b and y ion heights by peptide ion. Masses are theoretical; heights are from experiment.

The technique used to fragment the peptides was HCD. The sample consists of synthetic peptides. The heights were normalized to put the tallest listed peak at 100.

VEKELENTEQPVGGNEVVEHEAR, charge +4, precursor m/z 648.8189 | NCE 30
175.119	2 = y1,
229.118	6 = b2,
246.156	5 = y2,
256.632	1 = y4^2+,
321.154	1 = y5^2+,
357.213	1 = b3,
370.688	1 = y6^2+,
375.199	3 = y3,
420.222	1 = y7^2+,
421.716	1 = b7^2+,
432.549	1 = y12^3+,
464.900	26 = y13^3+,
472.240	4 = b8^2+,
486.256	2 = b4,
512.258	7 = y4,
536.761	5 = b9^2+,
541.765	1 = y9^2+,
570.276	4 = y10^2+,
598.786	35 = y11^2+,
600.791	4 = b10^2+,
641.300	9 = y5,
648.321	15 = y12^2+,
649.317	17 = b11^2+,
696.847	100 = y13^2+,
698.851	1 = b12^2+,
728.383	6 = b6,
740.369	12 = y6,
760.876	4 = y14^2+,
783.040	2 = b21^3+,
825.398	3 = y15^2+,
839.437	6 = y7,
842.425	4 = b7,
943.473	4 = b8,
968.480	2 = y8,
1072.516	6 = b9,
1082.522	1 = y9,
1139.544	2 = y10,
1182.575	1 = y21^2+,
1196.565	9 = y11,
1200.574	5 = b10,
1295.634	1 = y12,
1297.627	1 = b11

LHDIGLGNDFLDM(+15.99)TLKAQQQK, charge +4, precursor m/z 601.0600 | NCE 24
147.113	1 = y1,
251.150	3 = b2,
325.187	1 = b6^2+,
353.698	1 = b7^2+,
365.714	1 = y6^2+,
366.177	3 = b3,
410.719	3 = b8^2+,
422.256	1 = y7^2+,
440.571	5 = y11^3+,
468.233	15 = b9^2+,
472.780	1 = y8^2+,
479.261	5 = b4,
489.594	7 = y12^3+,
527.936	2 = y13^3+,
536.283	17 = b5,
541.767	3 = b10^2+,
546.298	7 = y9^2+,
565.951	4 = y14^3+,
602.326	4 = y5,
603.811	53 = y10^2+,
649.367	25 = b6,
660.353	100 = y11^2+,
706.388	12 = b7,
730.421	2 = y6,
733.887	41 = y12^2+,
791.401	26 = y13^2+,
820.431	5 = b8,
848.422	7 = y14^2+,
876.933	6 = y15^2+,
935.458	13 = b9,
1082.526	4 = b10

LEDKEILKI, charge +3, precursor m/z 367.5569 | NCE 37
132.102	43 = y1,
243.134	35 = b2,
260.197	100 = y2,
373.281	20 = y3,
486.256	39 = b4,
486.365	4 = y4,
615.298	22 = b5

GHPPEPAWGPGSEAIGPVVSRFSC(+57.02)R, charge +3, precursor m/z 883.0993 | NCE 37
175.119	42 = y1,
195.088	77 = b2,
292.140	11 = b3,
569.250	9 = y4,
674.861	26 = y12^2+,
739.383	10 = y13^2+,
819.389	12 = b17^2+,
859.936	40 = y16^2+,
888.446	76 = y17^2+,
981.486	42 = y18^2+,
1017.005	19 = y19^2+,
1065.531	100 = y20^2+,
1130.052	10 = y21^2+,
1178.579	32 = y22^2+,
1227.105	13 = y23^2+

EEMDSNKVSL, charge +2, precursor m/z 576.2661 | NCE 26
132.102	35 = y1,
219.134	100 = y2,
259.092	45 = b2,
318.202	4 = y3,
390.133	3 = b3,
446.297	8 = y4,
447.223	13 = y8^2+,
467.203	2 = b8^2+,
505.160	2 = b4,
510.719	3 = b9^2+,
560.340	9 = y5,
592.192	2 = b5,
647.372	26 = y6,
762.399	48 = y7,
834.330	8 = b7,
893.440	52 = y8,
933.398	41 = b8,
1020.430	12 = b9